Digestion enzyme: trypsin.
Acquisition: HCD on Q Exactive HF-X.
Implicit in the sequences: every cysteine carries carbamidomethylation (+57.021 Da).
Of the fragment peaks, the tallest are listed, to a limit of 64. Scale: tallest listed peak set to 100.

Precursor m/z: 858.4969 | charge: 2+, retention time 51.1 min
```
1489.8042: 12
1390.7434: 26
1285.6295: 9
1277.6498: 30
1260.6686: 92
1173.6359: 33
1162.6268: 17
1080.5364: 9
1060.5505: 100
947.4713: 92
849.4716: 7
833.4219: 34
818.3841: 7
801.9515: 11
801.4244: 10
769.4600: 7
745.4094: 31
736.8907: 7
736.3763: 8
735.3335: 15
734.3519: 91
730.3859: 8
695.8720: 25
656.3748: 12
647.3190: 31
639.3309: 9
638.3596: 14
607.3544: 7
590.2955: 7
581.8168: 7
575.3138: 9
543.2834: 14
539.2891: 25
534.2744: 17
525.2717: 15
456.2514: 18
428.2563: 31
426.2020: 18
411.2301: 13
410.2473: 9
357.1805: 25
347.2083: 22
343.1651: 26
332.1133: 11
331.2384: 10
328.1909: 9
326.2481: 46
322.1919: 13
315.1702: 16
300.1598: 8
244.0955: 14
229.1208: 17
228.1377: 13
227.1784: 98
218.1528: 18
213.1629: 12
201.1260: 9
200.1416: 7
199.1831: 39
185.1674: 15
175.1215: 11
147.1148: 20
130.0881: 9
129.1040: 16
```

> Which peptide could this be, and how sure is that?
ILVIDTNPDKFELAK, probability 99%

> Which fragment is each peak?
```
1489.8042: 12 y13+
1390.7434: 26 y12+
1285.6295: 9 none
1277.6498: 30 y11+
1260.6686: 92 none
1173.6359: 33 none
1162.6268: 17 y10+
1080.5364: 9 none
1060.5505: 100 none
947.4713: 92 none
849.4716: 7 none
833.4219: 34 none
818.3841: 7 none
801.9515: 11 y14++
801.4244: 10 none
769.4600: 7 b7+
745.4094: 31 y13++
736.8907: 7 y13-NH3++
736.3763: 8 none
735.3335: 15 none
734.3519: 91 none
730.3859: 8 internal PDKFEL
695.8720: 25 y12++
656.3748: 12 none
647.3190: 31 none
639.3309: 9 y11++
638.3596: 14 none
607.3544: 7 y5+
590.2955: 7 none
581.8168: 7 y10++
575.3138: 9 none
543.2834: 14 none
539.2891: 25 none
534.2744: 17 none
525.2717: 15 none
456.2514: 18 none
428.2563: 31 none
426.2020: 18 none
411.2301: 13 none
410.2473: 9 none
357.1805: 25 none
347.2083: 22 none
343.1651: 26 none
332.1133: 11 none
331.2384: 10 y3+
328.1909: 9 internal VID
326.2481: 46 b3+
322.1919: 13 none
315.1702: 16 none
300.1598: 8 none
244.0955: 14 none
229.1208: 17 none
228.1377: 13 none
227.1784: 98 b2+
218.1528: 18 y2+
213.1629: 12 none
201.1260: 9 y2-NH3+
200.1416: 7 y2-H2O+
199.1831: 39 a2+
185.1674: 15 none
175.1215: 11 none
147.1148: 20 y1+
130.0881: 9 y1-NH3+
129.1040: 16 y1-H2O+
```
Likely interfering peptide: LDAGVSILNVSGGADTAR (2+, m/z 858.46): 175.12 (y1+), 229.12 (b2+), 300.16 (b3+), 347.21 (y3+), 357.18 (b4+), 456.25 (b5+), 543.28 (b6+), 590.30 (y6+), 647.32 (y7+), 656.37 (b7+), 734.35 (y8+), 833.42 (y9+), 947.47 (y10+), 1060.55 (y11+), 1173.64 (y12+), 1260.67 (y13+)